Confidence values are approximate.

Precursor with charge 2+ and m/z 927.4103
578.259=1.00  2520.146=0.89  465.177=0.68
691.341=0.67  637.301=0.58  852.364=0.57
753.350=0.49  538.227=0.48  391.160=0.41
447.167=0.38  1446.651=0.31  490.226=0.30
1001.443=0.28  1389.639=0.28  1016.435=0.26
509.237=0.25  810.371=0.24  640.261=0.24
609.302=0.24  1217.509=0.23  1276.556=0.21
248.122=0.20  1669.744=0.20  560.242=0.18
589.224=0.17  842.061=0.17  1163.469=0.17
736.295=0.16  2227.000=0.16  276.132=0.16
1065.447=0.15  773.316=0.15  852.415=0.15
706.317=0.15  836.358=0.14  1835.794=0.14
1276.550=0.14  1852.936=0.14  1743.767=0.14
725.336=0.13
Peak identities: y2 +TQ 248.122 | y4 +GC[Carbamidomethyl] 465.177 | y5 +I 578.259 | y6 +L 691.341 | y8 +YM[Oxidation] 1001.443 | y10 +SE 1217.509 | b2 +FQ 276.132 | b3 +D 391.160 | b4 +F 538.227 | b5 +V 637.301 | b8 +SEY 1016.435 | b9 +M[Oxidation] 1163.469 | b10 +L 1276.556 | b11 +I 1389.639 | b12 +G 1446.651 | y4-H2O 447.167 | y5-H2O 560.242 | b6-H2O 706.317 | b7-NH3 836.358 | a5 609.302 | internal-QDFV 490.226
Candidate: FQDFVSEYM[Oxidation]LIGC[Carbamidomethyl]TQ - 99%
Modified residues: oxidation on M9 and carbamidomethylation on C13
Monoisotopic mass: 1852.8012 Da
Cleavages seen: 11 of 14
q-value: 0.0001
Measured neutral mass: 1852.806 Da
Residues whose order the peaks leave open: F1-Q2, S6-E7, T14-Q15

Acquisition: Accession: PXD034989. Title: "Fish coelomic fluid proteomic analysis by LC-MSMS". The digest was prepared with trypsin. Acquisition instrument: timsTOF Pro.